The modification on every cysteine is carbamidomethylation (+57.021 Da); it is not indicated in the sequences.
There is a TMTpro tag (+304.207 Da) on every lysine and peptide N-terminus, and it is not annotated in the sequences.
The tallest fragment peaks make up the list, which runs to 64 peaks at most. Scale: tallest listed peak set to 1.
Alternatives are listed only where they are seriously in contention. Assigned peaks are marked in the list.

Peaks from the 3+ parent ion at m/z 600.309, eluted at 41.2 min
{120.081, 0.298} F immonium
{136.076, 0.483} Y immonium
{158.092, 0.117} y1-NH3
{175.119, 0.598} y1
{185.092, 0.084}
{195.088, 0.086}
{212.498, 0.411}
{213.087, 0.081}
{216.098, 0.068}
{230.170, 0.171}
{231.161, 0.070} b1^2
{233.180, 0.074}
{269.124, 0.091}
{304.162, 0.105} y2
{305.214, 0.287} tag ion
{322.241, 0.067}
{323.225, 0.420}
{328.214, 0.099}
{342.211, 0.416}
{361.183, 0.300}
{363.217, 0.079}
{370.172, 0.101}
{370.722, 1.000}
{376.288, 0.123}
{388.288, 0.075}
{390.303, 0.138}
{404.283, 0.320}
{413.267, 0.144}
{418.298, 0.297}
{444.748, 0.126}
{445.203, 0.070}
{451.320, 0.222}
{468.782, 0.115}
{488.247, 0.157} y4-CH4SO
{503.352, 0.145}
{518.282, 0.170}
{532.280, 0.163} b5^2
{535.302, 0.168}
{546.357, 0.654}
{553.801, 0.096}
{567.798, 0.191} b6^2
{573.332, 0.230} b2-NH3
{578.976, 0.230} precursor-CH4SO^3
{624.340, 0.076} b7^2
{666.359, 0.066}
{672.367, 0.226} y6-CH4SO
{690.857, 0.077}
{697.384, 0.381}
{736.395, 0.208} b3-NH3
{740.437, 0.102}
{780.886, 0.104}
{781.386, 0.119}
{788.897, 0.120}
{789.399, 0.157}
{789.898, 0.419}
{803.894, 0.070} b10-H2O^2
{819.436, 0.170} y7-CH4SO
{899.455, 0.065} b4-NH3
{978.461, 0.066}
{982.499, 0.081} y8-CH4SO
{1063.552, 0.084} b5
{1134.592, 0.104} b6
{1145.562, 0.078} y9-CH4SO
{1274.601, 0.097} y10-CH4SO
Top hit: REYYFAITM(ox)ER
ID confidence: 99%
Could also be: none in contention
Elemental formula: C75[13C]7H124N18[15N]2O23S | Calculated monoisotopic mass: 1797.9044 Da | Intensity explained: 34% | Bonds covered: 6 of 10 | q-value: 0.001 | Measured neutral mass: 1797.905 Da | Residues whose order the peaks leave open: E2-F5, T8-M9

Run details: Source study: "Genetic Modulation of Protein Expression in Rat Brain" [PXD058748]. Origin (species): Rattus norvegicus. Experimental condition: material: whole brain. Digestion was done with trypsin. Instrument and fragmentation method: Orbitrap Fusion, HCD.